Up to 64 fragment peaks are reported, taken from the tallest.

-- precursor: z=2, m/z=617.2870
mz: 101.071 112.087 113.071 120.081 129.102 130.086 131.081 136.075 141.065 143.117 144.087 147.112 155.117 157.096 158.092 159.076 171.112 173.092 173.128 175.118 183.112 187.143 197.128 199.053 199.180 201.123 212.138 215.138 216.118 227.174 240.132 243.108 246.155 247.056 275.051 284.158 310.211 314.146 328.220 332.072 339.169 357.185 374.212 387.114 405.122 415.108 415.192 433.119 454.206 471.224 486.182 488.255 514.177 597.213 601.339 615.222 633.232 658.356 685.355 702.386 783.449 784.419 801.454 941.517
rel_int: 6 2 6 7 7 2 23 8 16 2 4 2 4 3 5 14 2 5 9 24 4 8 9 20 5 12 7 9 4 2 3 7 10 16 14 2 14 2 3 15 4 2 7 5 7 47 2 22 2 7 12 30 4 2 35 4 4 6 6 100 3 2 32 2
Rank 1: C[Pyro-carbamidomethyl]MGTVTLNQAR (0.75)
Neutral mass: 1232.559 Da
Assignments: 702.39 y6, 415.11 b4-H2O, 601.34 y5, 801.45 y7, 488.26 y4, 175.12 y1, 131.08 int. GT-CO, 433.12 b4, 247.06 a2, 141.07 int. GT-H2O, 332.07 b3, 159.08 int. GT, 275.05 b2, 201.12 int. TV, 246.16 y2, 215.14 int. TL, 197.13 int. TL-H2O, 173.13 int. TV-CO, 187.14 int. TL-CO, 405.12 a4, 374.21 y3, 471.22 y4-NH3, 243.11 int. NQ, 101.07 immonium Q, 685.36 y6-NH3, 158.09 y1-NH3, 615.22 b6-H2O, 183.11 int. TV-H2O, 514.18 b5-H2O, 633.23 b6, 783.45 y7-H2O, 112.09 immonium R-NH3, 941.52 y9-H2O, 357.19 y3-NH3, 314.15 int. NQA

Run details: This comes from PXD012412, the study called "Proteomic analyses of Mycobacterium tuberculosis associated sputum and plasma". Species in the dataset: Mycobacterium tuberculosis and Homo sapiens. Sample details: extract: FASP tryptic digest. Protease for the digest: trypsin. Fragmentation: HCD; instrument: Q Exactive.